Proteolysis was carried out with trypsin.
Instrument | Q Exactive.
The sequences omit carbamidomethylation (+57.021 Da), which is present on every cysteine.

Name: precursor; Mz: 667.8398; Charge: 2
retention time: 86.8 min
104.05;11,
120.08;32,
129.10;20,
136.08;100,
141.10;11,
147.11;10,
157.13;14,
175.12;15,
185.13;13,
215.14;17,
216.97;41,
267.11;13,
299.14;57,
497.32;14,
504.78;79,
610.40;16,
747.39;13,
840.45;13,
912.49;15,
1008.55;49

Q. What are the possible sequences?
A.
1) YYPADDIPRPK - confident

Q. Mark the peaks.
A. 129.10 is y(1)-H2O, 136.08 is imm(Y), 147.11 is y(1), 299.14 is a(2), 497.32 is y(4), 504.78 is y(9) 2+, 610.40 is y(5), 840.45 is y(7), 1008.55 is y(9)

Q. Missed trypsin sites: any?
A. Missed sites: 0.

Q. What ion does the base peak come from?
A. The ion observed at m/z 136.08 is imm(Y). It represents the immonium ion of tyrosine.

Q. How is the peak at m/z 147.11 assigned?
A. m/z 147.11 is identified as y(1), representing the last residue (K), charge 1+.